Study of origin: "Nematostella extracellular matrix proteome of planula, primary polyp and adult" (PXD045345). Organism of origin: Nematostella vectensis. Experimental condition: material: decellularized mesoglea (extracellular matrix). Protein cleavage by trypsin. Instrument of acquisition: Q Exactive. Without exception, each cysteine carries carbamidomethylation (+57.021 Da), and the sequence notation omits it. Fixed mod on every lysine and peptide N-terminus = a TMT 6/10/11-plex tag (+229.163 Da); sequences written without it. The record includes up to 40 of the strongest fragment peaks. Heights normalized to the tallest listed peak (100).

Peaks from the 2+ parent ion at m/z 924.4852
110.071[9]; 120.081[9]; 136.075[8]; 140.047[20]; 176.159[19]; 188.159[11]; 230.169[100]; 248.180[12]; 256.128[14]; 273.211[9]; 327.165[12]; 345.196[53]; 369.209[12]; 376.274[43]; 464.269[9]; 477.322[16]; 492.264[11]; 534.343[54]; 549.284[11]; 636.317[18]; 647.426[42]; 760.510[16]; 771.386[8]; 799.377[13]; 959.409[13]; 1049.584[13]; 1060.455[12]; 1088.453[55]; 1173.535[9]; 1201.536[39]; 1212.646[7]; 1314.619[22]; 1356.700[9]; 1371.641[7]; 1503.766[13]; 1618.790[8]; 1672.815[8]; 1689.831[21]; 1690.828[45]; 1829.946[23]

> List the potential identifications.
DFGSYCEILGTK
Match probability: 0.99

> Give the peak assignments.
[(120.081, "immonium F"), (136.075, "immonium Y"), (230.169, "whole tag"), (345.196, "b1"), (376.274, "y1"), (464.269, "a2"), (477.322, "y2"), (492.264, "b2"), (534.343, "y3"), (549.284, "b3"), (636.317, "b4"), (647.426, "y4"), (760.510, "y5"), (771.386, "a5"), (799.377, "b5"), (959.409, "b6"), (1049.584, "y7"), (1060.455, "a7"), (1088.453, "b7"), (1173.535, "a8"), (1201.536, "b8"), (1212.646, "y8"), (1314.619, "b9"), (1356.700, "y10"), (1371.641, "b10"), (1503.766, "y11")]

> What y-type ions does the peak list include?
y1, y2, y3, y4, y5, y7, y8, y10 and y11.

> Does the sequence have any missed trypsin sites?
Missed cleavages: none.

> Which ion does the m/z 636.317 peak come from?
The peak at m/z 636.317 is b4: the first 4 residues (DFGS), charge 1+.

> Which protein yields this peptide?
Opine dehydrogenase domain-containing protein (NEMVEDRAFT_v1g179381, A7RLH1), residues 155 to 166.